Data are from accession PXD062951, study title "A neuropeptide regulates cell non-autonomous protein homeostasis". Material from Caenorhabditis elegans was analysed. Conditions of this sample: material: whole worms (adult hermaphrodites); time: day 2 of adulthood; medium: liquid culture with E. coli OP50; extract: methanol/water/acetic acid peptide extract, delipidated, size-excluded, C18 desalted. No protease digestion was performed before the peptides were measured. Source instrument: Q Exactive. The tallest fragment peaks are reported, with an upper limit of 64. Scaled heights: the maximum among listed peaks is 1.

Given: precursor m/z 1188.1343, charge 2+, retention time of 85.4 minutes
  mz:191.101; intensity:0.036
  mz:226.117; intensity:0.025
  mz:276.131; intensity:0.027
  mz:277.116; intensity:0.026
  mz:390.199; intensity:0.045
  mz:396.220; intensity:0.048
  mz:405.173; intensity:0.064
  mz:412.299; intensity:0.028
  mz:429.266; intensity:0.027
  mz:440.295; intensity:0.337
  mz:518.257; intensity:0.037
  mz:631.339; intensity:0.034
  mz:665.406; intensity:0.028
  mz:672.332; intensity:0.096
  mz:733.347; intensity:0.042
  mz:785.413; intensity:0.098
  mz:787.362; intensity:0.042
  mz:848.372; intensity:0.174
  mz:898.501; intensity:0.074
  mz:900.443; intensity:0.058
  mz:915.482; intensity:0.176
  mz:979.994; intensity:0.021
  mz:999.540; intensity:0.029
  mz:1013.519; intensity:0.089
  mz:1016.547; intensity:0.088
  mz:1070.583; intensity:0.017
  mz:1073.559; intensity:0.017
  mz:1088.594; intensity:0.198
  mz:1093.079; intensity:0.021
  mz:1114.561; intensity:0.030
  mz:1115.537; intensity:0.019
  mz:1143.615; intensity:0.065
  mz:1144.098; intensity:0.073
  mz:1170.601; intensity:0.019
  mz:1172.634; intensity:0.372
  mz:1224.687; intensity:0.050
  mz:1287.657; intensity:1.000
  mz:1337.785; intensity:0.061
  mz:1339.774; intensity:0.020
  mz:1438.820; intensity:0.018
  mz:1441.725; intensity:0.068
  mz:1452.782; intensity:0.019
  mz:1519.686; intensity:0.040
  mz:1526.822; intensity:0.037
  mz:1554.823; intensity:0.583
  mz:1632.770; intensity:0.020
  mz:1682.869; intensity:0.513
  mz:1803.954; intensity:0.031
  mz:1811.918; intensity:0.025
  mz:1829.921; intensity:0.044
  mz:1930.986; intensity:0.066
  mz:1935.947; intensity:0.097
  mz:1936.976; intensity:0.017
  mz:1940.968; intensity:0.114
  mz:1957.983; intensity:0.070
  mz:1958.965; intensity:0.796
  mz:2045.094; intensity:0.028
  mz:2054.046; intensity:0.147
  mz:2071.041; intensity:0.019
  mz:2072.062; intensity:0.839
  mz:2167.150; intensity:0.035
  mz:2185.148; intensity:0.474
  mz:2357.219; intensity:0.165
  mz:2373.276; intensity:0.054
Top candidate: GRIIPQSYTGVDPGIQFELLTA (firm)
Modified residues: none | Chemical formula: C108H171N27O33 | Explained intensity: 82% | Cleavages seen: 14 of 21 | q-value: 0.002 | Source protein: Neuropeptide-Like Protein (nlp-99, O44858) | Location: 28-49 | Species: Caenorhabditis elegans | Measured neutral mass: 2374.254 Da | Stretches of unproven order: G1-I4, P5-Q6, S7-T9, P13-G14
Peak labels: 191.101 (y2 +TA), 1088.594 (y10), 1935.947 (y18), 440.295 (b4), 665.406 (b6 +PQ), 1016.547 (b9 +SYT), 1073.559 (b10 +G), 1172.634 (b11 +V), 1287.657 (b12 +D), 1441.725 (b14 +PG), 1554.823 (b15 +I), 1682.869 (b16 +Q), 1829.921 (b17 +F), 915.482 (b17(2+)), 1958.965 (b18 +E), 979.994 (b18(2+)), 2072.062 (b19 +L), 2185.148 (b20 +L), 1093.079 (b20(2+)), 1143.615 (b21(2+) +T), 1070.583 (y10-H2O), 1811.918 (b17-H2O), 1940.968 (b18-H2O), 2054.046 (b19-H2O), 2167.150 (b20-H2O), 412.299 (a4), 1526.822 (a15), 1930.986 (a18), 226.117 (PQ internal), 276.131 (QF internal), 277.116 (FE internal), 390.199 (FEL internal), 396.220 (PGIQ internal), 405.173 (QFE internal), 518.257 (IQFE internal), 672.332 (PGIQFE internal)